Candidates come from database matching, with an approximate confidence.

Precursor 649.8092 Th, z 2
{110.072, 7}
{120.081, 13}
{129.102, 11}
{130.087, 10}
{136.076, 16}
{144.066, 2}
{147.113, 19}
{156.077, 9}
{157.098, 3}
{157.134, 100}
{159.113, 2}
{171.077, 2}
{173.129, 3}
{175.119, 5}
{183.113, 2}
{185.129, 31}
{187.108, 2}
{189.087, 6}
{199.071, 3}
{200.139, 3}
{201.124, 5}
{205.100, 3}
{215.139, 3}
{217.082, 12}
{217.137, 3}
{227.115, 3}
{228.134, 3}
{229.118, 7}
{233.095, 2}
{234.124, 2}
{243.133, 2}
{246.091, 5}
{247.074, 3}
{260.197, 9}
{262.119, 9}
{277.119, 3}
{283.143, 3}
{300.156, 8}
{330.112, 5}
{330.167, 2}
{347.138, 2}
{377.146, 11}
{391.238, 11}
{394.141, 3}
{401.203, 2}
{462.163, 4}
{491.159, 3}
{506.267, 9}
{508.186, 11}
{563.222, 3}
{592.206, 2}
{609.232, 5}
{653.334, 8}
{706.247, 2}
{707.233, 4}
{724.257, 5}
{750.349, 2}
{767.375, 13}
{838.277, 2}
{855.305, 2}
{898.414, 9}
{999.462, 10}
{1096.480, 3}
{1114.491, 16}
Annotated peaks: Imm-F 120.081, y1-H2O+ 129.102, y1-NH3+ 130.087, y1+ 147.113, a2+ 157.134, b2+ 185.129, internal DT-CO 189.087, internal DT-H2O 199.071, internal LD-CO 201.124, internal TM-CO 205.100, internal DT 217.082, internal LD 229.118, internal TM 233.095, internal NF-CO 234.124, internal MN 246.091, internal DM 247.074, y2+ 260.197, internal NF 262.119, b3+ 300.156, internal LDT 330.167, internal TMN 347.138, internal NFD 377.146, y3+ 391.238, internal FDM 394.141, b4+ 401.203, internal DTMN 462.163, y4+ 506.267, internal MNFD 508.186, y5+ 653.334, y6-NH3+ 750.349, y6+ 767.375, y7+ 898.414, y8+ 999.462, y9-H2O+ 1096.480, y9+ 1114.491
Best candidate: ALDTMNFDMIK
Probability: 0.99
Modifications: none
Calculated monoisotopic mass: 1297.6046 Da
Precursor error: -0.6 ppm
Cleavages seen: 9 of 10
Protein match: Polyadenylate-binding protein (LOC118279494, A0A2H1W6T4)
Location: 68-78
Taxon: Spodoptera frugiperda
Order not shown by the fragments: A1-L2

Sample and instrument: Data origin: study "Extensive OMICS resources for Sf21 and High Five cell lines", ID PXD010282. The study covers Spodoptera frugiperda and Trichoplusia ni. The sample: strain: Sf21; material: cells; extract: tryptic peptides, high pH reversed-phase prefractionated; method: MaxQuant Andromeda peak list, HCD FTMS. enzyme=trypsin. Fragment peaks have been charge-reduced to 1+ wherever their charge could be determined.